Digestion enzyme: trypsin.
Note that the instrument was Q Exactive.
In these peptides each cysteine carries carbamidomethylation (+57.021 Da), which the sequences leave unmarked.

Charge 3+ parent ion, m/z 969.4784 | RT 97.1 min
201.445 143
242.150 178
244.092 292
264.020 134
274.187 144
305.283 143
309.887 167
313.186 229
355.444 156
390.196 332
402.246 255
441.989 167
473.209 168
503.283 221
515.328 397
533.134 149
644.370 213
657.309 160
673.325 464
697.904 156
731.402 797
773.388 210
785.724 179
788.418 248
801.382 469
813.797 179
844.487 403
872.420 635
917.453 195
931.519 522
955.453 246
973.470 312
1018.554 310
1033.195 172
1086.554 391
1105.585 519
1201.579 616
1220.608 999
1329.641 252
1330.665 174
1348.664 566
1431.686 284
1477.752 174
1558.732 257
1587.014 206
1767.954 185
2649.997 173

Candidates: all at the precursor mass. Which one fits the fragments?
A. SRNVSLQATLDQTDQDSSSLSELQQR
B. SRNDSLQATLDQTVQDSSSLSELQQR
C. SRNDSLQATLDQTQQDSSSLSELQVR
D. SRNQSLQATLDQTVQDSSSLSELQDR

C = SRNDSLQATLDQTQQDSSSLSELQVR.

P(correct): 0.99
Identified fragments:
m/z 274.187: y_2 +VR
m/z 402.246: y_3 +Q
m/z 515.328: y_4 +L
m/z 644.370: y_5 +E
m/z 731.402: y_6 +S
m/z 844.487: y_7 +L
m/z 931.519: y_8 +S
m/z 1018.554: y_9 +S
m/z 1105.585: y_10 +S
m/z 1220.608: y_11 +D
m/z 1348.664: y_12 +Q
m/z 473.209: b_4
m/z 673.325: b_6 +SL
m/z 801.382: b_7 +Q
m/z 872.420: b_8 +A
m/z 973.470: b_9 +T
m/z 1086.554: b_10 +L
m/z 1201.579: b_11 +D
m/z 1329.641: b_12 +Q
m/z 1558.732: b_14 +TQ
m/z 1330.665: y_12-18
m/z 955.453: b_9-18
m/z 773.388: a_7
m/z 242.150: internal LQ
m/z 244.092: internal DQ
m/z 313.186: internal LQA